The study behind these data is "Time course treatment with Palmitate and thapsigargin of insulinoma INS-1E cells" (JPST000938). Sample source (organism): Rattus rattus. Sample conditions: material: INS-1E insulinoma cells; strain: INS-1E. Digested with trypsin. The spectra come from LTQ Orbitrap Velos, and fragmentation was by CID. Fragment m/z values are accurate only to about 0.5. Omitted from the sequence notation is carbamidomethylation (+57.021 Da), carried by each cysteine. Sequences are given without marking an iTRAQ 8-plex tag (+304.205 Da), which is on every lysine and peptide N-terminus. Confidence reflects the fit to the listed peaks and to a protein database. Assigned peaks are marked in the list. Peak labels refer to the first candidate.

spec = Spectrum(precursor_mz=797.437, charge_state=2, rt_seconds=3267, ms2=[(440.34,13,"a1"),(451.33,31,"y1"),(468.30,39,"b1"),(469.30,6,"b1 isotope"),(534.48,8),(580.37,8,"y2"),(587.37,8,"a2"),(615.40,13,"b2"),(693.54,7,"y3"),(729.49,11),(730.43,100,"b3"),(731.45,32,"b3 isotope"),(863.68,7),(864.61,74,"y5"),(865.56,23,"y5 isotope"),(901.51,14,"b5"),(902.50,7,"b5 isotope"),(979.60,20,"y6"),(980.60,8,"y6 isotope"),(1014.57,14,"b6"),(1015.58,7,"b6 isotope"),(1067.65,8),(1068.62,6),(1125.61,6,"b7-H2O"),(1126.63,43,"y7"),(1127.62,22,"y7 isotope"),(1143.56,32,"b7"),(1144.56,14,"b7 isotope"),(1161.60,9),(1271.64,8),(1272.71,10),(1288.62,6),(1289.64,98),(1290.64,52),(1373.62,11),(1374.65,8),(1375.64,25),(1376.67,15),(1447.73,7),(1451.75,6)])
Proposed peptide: YFDGNLEK
Estimated probability: 99%
Mods: only the fixed ones | Chemical formula: C59[13C]14H112N16[15N]2O21 | Matched intensity: 65% | Bond coverage: 6 of 7 | Order not fixed by the main ion series: G4-N5